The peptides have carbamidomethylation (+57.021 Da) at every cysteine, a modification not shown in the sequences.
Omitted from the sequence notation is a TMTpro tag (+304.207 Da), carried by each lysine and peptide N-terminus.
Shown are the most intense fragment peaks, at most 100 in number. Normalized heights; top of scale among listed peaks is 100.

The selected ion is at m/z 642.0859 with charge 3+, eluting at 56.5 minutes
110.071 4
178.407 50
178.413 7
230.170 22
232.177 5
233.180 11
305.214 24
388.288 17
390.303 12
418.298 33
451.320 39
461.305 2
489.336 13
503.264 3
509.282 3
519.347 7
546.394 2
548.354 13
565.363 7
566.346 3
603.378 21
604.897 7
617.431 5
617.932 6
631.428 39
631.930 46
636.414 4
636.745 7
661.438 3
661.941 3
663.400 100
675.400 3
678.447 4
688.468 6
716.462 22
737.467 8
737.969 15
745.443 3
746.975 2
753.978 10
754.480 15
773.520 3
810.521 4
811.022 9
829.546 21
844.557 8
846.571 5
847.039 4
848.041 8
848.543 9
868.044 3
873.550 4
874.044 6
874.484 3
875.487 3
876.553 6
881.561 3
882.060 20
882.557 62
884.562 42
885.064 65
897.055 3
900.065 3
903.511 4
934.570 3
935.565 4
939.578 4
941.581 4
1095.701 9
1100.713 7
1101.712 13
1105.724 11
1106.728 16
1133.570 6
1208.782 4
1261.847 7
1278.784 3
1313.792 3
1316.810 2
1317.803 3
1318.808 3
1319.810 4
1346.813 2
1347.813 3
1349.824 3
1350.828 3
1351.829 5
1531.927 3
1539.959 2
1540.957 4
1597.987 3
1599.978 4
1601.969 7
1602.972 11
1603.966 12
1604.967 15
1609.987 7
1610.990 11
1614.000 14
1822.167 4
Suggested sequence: IANLLKPDK
P(correct): 0.99
Alternative assignments: none close
Mods: only the fixed ones | Theoretical neutral mass: 1923.2339 Da | Mass error: +1.0 ppm | Share of listed intensity explained: 42% | From protein: Retinol-binding protein 1 (RBP1, P09455) | Position in protein: 33-41 | Observed mass: 1923.236 Da | Order not shown by the fragments: none
Matched peaks: y1 = 451.320 | y2 = 566.346 | y3 = 663.400 | y4 = 1095.701 | y4++ = 548.354 | y5 = 1208.782 | y5++ = 604.897 | y6++ = 661.438 | y8++ = 753.978 | b1 = 418.298 | b2 = 489.336 | b3 = 603.378 | b4 = 716.462 | b5 = 829.546 | b6 = 1261.847 | b6++ = 631.428 | b8++ = 737.467 | a1 = 390.303 | a4 = 688.468 | p-NH3+++ = 636.414 | int(NLLK) = 773.520 | cleaved tag = 305.214 | b6++ iso1 = 631.930 | p-NH3+++ iso1 = 636.745 | y6++ iso1 = 661.941 | y8++ iso1 = 754.480

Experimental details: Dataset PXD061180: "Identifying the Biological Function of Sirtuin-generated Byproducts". Source species: Homo sapiens. Sample conditions: strain: HCT116; material: cell lysate; extract: soluble fraction after 48-58 °C heat gradient; multiplexed treatments: water control, O-acetyl-ADP-ribose, ADP-ribose, nicotinamide, NAD, AMP (1 mM each). The proteins were cleaved with trypsin. Instrument: Orbitrap Fusion Lumos (fragmentation by HCD).